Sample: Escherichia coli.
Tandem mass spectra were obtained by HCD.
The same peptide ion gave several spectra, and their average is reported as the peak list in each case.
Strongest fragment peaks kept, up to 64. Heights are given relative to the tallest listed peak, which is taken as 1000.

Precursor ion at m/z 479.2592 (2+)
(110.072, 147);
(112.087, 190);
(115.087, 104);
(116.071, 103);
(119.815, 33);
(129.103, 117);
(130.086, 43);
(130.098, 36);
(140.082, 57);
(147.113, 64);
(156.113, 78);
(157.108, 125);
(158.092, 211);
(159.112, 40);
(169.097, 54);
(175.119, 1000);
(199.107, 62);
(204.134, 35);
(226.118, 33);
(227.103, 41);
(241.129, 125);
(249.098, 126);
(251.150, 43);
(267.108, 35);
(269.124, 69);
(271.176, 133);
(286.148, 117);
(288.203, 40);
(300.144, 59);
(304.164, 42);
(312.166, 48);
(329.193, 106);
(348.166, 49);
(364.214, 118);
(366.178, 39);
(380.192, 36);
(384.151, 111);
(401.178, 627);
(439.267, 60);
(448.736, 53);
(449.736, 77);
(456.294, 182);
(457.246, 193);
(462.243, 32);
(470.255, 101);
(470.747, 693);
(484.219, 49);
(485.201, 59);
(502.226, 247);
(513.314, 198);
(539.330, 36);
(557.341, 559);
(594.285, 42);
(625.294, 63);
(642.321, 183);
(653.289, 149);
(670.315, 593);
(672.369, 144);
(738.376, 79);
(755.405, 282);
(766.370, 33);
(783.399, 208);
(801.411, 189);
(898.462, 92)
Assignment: REDTPAIR (prob. 99%)
Formula: C39H68N14O14; Calculated monoisotopic mass: 956.5039 Da; Share of listed intensity explained: 72%; Bonds covered: 7 of 7; Residues whose order the peaks leave open: none
Fragment assignments: y1+ at 175.119 | y2+ at 288.203 | y4+ at 456.294 | y5+ at 557.341 | y6+ at 672.369 | y7+ at 801.411 | b2+ at 286.148 | b3+ at 401.178 | b4+ at 502.226 | b5++ at 300.144 | b6+ at 670.315 | b7+ at 783.399 | y1-H2O+ at 157.108 | y1-NH3+ at 158.092 | y2-NH3+ at 271.176 | y4-NH3+ at 439.267 | y5-H2O+ at 539.330 | b2-NH3+ at 269.124 | b3-NH3+ at 384.151 | b4-H2O+ at 484.219 | b4-NH3+ at 485.201 | b6-NH3+ at 653.289 | b7-NH3+ at 766.370 | a6+ at 642.321 | a7+ at 755.405 | prec-H2O++ at 470.255 | prec-NH3++ at 470.747 | int. PA at 169.097 | int. TP at 199.107 | R-NH3 immonium at 112.087